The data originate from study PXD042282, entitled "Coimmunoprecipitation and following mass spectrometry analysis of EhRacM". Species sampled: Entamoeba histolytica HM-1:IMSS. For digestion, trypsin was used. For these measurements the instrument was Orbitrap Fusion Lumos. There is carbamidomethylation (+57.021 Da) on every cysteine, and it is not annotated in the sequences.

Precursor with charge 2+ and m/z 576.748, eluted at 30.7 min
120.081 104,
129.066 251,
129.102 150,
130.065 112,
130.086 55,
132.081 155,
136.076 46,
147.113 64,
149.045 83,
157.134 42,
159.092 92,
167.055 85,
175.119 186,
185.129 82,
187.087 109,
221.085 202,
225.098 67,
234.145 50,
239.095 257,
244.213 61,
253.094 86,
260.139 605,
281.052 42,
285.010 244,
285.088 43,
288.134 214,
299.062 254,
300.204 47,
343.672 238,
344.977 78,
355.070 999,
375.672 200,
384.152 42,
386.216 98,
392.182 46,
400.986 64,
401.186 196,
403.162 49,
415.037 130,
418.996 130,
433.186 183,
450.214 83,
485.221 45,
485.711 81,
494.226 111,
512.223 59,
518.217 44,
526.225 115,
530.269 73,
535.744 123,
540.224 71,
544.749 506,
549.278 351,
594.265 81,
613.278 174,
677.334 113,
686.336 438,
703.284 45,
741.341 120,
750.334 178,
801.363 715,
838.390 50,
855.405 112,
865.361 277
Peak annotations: y1+ +R 175.119; y3+ +QM[+15.9949] 450.214; y4+ +Y 613.278; y5+ +H 750.334; y5++ 375.672; y6+ +D 865.361; y6++ 433.186; y7++ +W 526.225; b2+ +TW 288.134; b3+ +D 403.162; b4+ +H 540.224; b5+ +Y 703.284; y3-CH4SO+ 386.216; y4-CH4SO+ 549.278; y5-CH4SO+ 686.336; y5-CH4SO++ 343.672; y6-CH4SO+ 801.363; y6-CH4SO++ 401.186; y7-CH4SO++ 494.226; a2+ 260.139; a4+ 512.223; parent-CH4SO++ 544.749; immonium Y 136.076; immonium W 159.092
Top hit: TWDHYQM[+15.9949]R (confident)
Modifications: oxidation on M7
Formula: C50H69N15O15S
Intensity explained: 51%
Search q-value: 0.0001
From protein: Small ribosomal subunit protein uS10 (EHI_026410, C4M5V7)
Taxon: Entamoeba histolytica